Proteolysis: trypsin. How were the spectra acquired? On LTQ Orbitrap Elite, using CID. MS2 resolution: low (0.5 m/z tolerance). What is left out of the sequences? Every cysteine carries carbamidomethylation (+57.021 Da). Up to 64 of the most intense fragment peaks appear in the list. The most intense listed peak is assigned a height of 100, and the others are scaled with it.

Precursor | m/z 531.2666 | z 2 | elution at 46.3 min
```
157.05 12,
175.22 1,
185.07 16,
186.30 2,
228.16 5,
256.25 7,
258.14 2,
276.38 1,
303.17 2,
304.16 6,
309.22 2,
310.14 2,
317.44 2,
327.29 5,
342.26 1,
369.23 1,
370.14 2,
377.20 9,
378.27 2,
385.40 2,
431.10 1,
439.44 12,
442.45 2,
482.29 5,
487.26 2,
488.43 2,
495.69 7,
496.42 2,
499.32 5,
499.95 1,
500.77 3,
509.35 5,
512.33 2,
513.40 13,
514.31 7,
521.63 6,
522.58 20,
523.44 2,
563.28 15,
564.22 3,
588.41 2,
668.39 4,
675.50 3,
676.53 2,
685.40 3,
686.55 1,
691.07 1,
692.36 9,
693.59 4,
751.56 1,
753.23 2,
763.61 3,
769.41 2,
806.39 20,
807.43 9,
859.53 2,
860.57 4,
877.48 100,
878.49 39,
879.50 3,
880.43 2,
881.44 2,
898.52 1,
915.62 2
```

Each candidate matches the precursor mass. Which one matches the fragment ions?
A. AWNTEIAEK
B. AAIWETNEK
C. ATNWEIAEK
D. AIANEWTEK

AIANEWTEK, option D.

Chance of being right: 99%
Peak annotations: y7 (877.48); y7 13C (878.49); y6 (806.39); parent-H2O++ (522.58); b2 (185.07); y4 (563.28); a2 (157.05); y7++ (439.44); y3 (377.20); y5 (692.36); y6 13C (807.43); b3 (256.25); y8++ (495.69); b5-NH3 (482.29); a3 (228.16); b5 (499.32); b6-NH3 (668.39); b6 (685.40); y4 13C (564.22); y2-H2O (258.14); b4 (370.14); y3 13C (378.27); b6 13C (686.55)